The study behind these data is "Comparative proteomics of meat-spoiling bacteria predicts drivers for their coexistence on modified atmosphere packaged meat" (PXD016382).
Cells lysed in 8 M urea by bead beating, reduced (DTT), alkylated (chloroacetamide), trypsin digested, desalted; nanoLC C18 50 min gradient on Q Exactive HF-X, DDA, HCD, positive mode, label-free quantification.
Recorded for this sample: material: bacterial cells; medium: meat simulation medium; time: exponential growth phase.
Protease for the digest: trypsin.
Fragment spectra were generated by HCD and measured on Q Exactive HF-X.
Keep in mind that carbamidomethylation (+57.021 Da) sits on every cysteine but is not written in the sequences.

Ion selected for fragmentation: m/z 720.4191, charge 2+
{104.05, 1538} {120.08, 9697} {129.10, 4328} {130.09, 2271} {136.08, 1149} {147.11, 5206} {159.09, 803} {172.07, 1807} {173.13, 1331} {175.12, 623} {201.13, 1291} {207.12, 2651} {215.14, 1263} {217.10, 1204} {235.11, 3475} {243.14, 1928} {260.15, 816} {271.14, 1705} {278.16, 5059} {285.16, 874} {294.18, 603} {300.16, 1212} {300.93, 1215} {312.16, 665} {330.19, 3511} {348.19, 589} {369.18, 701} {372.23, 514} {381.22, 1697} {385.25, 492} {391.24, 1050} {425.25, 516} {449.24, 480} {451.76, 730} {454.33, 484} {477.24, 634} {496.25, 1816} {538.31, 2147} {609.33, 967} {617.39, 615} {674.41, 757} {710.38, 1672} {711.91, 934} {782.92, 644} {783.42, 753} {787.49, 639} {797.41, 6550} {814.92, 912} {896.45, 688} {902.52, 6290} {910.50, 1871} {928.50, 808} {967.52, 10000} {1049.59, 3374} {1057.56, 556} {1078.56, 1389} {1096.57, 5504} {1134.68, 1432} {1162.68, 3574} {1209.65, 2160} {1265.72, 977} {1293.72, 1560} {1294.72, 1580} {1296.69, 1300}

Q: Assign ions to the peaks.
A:
y1: 147.11
y2: 278.16
y3: 391.24
y4: 538.31
b6: 674.41
b7: 787.49
b8: 902.52
b8^2: 451.76
b9: 1049.59
b10: 1162.68
b11: 1293.72
y1-H2O: 129.10
y1-NH3: 130.09
y2-H2O: 260.15
y11-H2O: 1265.72
a10: 1134.68
precursor-NH3^2: 711.91
internal-ALY: 348.19
immonium M: 104.05
immonium F: 120.08
immonium Y: 136.08
b11+i: 1294.72

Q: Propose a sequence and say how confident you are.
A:
1. RIALYGIDFLMK | confident, 99%

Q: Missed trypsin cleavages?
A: 1 found, after R1.